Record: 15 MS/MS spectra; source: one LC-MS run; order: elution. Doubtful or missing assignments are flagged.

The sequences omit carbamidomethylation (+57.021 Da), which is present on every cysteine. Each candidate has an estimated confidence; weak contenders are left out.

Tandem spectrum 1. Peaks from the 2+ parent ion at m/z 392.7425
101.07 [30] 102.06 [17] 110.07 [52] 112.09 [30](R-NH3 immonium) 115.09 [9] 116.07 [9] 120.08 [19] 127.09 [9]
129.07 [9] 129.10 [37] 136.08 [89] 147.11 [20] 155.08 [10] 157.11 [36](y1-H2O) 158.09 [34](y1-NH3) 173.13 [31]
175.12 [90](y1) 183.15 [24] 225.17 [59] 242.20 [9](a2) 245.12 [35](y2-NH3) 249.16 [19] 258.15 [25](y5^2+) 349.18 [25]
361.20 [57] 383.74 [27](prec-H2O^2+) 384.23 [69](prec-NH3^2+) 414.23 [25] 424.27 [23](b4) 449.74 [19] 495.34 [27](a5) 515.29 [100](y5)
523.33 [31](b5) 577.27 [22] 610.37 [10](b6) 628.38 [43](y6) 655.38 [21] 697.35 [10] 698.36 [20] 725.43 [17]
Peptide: RLPGVSR
Confidence: 98%
Chemical formula: C33H61N13O9 | Matched intensity: 47%

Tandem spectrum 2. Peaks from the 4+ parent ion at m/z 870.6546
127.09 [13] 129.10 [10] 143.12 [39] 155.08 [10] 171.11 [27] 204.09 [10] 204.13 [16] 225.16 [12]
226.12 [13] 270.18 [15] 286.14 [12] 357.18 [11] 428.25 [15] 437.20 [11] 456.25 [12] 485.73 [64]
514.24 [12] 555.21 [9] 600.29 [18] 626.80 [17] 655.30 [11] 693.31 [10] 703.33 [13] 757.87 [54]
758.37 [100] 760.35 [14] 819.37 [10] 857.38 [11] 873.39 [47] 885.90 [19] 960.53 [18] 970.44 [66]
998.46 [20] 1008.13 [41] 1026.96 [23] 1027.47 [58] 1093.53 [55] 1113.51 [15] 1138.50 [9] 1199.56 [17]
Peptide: not identified

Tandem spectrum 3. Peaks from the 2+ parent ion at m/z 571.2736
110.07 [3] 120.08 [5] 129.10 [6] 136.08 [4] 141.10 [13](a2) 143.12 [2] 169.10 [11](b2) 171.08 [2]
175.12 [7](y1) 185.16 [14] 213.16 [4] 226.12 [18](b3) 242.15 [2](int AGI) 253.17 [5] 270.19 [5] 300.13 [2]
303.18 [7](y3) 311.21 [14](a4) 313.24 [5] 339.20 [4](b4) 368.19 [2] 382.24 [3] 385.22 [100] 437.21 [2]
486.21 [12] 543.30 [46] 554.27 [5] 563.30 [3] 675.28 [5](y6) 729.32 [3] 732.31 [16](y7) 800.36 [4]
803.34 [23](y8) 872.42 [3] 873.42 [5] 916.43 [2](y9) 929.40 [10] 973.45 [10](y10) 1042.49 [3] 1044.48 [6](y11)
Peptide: PAGIAGPCDAGR
Confidence: 99%
Chemical formula: C46H76N16O16S | Matched intensity: 35%

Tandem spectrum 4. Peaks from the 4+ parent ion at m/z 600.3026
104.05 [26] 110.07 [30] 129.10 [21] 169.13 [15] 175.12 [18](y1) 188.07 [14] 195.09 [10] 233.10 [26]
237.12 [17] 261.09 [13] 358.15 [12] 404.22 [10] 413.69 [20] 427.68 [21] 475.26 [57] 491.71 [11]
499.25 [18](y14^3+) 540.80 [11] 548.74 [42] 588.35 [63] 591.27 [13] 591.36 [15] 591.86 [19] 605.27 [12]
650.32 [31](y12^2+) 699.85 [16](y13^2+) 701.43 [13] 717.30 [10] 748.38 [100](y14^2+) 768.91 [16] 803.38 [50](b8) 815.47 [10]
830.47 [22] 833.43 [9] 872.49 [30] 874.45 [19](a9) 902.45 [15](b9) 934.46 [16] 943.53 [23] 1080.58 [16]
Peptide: RVCTTAGGVPVTRPPDDSTSAPR with an M+1 precursor
Confidence: 60%

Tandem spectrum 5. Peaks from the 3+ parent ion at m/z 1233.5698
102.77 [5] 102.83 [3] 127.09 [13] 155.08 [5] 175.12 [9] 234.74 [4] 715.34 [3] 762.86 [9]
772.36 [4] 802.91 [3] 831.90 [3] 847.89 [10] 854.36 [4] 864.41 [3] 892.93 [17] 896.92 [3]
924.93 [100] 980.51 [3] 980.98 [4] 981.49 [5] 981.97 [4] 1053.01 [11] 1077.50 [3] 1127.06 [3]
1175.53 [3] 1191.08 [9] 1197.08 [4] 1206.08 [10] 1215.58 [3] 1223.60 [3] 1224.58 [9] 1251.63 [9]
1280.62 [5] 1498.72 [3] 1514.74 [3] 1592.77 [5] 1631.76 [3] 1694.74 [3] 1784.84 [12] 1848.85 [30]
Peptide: unknown

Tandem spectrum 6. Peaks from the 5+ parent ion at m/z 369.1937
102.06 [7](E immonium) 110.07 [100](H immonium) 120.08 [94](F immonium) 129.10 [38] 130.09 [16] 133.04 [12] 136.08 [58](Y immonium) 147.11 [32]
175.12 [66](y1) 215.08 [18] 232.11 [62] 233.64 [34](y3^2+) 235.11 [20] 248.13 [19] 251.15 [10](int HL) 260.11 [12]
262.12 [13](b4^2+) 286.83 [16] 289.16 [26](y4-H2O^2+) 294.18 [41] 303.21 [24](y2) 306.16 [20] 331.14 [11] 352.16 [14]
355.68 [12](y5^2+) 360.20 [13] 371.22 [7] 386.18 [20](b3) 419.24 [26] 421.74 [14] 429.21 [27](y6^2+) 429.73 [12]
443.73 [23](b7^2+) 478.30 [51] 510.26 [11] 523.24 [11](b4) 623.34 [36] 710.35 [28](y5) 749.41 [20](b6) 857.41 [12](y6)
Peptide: N(deam)RNHLLHVFDEYKR
Confidence: 55%
Competing matches: NRN(deam)HLLHVFDEYKR (40%)
The site of the modification is ambiguous.

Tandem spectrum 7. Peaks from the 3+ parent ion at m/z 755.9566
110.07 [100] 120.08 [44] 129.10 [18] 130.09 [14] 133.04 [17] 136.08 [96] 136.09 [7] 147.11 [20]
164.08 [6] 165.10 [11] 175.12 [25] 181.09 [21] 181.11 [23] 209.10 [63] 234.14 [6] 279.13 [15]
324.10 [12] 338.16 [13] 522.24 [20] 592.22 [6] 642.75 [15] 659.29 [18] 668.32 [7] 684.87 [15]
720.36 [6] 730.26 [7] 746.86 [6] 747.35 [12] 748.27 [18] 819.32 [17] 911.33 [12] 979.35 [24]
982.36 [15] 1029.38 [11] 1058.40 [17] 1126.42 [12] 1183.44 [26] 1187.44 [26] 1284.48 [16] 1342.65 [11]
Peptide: no reliable match

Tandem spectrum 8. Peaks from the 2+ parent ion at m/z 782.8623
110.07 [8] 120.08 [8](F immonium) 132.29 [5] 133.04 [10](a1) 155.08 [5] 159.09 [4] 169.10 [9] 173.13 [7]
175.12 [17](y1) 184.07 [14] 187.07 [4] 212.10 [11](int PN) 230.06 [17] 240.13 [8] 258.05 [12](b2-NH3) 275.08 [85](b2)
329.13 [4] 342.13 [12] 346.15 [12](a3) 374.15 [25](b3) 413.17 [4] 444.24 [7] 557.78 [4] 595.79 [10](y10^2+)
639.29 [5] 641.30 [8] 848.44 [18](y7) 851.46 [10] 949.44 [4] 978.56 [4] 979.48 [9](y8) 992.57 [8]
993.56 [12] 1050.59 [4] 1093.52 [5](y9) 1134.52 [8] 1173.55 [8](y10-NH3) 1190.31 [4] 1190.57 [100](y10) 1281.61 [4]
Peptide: CNVPNMGFQNQVR with an M+1 precursor
Confidence: 99%
Chemical formula: C64H102N22O20S2 | Matched intensity: 64%

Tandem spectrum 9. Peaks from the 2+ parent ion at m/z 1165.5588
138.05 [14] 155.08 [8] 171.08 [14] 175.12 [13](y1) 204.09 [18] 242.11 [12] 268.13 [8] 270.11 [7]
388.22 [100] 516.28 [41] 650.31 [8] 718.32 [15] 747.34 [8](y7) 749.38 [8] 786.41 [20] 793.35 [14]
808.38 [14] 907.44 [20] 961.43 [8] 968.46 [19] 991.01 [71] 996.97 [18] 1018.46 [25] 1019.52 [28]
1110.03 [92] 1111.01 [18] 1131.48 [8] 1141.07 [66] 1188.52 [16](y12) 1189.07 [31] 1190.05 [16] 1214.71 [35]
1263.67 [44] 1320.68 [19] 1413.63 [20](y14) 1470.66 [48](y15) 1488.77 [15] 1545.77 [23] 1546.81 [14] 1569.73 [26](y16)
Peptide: TGPPGPPGVVGPQGPTGETGPMGER with an M+1 precursor
Confidence: 90%
Chemical formula: C99H157N29O34S | Matched intensity: 13%

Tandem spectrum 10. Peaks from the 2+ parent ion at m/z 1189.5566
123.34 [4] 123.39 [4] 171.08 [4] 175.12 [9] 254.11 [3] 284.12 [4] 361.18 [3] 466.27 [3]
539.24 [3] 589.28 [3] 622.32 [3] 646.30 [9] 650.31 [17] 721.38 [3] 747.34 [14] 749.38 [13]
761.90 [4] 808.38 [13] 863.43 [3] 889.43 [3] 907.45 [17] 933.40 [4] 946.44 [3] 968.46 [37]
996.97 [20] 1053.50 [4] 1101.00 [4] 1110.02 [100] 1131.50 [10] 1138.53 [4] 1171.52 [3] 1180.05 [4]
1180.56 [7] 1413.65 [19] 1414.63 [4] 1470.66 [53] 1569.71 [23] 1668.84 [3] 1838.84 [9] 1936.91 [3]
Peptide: unassigned

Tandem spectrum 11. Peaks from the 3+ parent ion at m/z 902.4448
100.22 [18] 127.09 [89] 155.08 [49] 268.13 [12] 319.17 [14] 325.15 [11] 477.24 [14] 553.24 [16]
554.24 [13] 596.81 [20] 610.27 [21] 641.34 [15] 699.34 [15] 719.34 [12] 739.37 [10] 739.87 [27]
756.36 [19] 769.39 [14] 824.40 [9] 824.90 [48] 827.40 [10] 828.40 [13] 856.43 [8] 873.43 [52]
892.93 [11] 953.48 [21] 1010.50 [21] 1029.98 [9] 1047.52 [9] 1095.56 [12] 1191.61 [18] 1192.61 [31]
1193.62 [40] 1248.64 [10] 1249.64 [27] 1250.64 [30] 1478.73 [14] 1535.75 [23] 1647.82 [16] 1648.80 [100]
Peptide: no peptide assigned

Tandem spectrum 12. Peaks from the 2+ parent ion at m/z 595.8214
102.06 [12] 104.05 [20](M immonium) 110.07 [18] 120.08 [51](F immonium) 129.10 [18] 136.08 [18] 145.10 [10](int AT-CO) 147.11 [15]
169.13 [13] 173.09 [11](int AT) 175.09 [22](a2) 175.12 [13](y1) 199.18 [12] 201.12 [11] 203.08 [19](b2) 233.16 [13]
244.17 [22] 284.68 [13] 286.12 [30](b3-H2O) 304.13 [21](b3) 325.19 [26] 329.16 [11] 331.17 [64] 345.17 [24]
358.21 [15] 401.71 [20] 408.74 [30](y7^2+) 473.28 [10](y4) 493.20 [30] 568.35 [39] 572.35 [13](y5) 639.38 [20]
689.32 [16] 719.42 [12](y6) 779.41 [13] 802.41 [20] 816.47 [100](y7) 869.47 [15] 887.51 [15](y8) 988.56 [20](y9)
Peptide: MATAPFVQIGR
Confidence: 99%
Chemical formula: C53H87N15O14S | Matched intensity: 46%

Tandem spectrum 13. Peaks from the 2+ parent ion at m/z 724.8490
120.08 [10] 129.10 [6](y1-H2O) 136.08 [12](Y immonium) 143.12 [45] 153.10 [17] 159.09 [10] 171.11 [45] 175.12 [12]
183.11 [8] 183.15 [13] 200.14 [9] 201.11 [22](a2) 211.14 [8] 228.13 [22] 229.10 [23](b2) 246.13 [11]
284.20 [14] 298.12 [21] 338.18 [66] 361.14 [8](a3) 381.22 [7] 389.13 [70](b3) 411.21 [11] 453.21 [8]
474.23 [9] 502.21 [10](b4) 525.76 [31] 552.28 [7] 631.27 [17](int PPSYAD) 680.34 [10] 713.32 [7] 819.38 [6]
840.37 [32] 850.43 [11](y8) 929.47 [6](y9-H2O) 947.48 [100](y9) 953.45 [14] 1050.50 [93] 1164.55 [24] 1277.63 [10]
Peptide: PMCIPPSYADLGK
Confidence: 85%
Chemical formula: C64H101N15O19S2 | Matched intensity: 33%

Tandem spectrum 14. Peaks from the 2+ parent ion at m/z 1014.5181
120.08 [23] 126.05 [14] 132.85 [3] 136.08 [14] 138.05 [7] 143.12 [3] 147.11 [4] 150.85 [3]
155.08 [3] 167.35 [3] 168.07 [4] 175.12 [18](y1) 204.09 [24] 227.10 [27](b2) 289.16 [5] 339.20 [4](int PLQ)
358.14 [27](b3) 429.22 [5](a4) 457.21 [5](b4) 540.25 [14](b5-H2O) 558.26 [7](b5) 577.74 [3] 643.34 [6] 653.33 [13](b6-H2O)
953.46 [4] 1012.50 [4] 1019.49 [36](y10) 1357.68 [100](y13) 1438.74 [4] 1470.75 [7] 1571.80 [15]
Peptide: PEMVTLPLQPSSTMGQVGR
Confidence: 90%
Chemical formula: C86H146N24O28S2 | Matched intensity: 63%

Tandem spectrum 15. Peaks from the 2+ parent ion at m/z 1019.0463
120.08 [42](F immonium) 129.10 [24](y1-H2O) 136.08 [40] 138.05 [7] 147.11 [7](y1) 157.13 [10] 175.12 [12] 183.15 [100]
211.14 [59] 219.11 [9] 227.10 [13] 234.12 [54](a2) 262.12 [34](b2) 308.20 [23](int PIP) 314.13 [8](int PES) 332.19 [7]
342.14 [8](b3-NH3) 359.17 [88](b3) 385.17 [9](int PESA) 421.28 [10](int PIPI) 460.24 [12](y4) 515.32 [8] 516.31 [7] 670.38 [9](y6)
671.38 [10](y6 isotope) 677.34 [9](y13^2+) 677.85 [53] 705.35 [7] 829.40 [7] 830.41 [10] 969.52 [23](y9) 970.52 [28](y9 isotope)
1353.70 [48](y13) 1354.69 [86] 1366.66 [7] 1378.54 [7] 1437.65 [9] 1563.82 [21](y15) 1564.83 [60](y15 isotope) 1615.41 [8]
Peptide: NFPIPIPESAPTTPLPSEK with an M+2 precursor
Confidence: 90%
Chemical formula: C94H147N21O29 | Matched intensity: 53%

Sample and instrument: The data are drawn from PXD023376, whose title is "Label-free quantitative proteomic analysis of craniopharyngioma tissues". The origin of the sample is Homo sapiens. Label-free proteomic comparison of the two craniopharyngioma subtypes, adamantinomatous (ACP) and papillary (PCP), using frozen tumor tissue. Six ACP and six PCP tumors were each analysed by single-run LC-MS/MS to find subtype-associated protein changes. Recorded for this sample: material: tumor tissue; clinical group: papillary craniopharyngioma. Digestion of the proteins employed trypsin. Which instrument and fragmentation? Q Exactive Plus and HCD.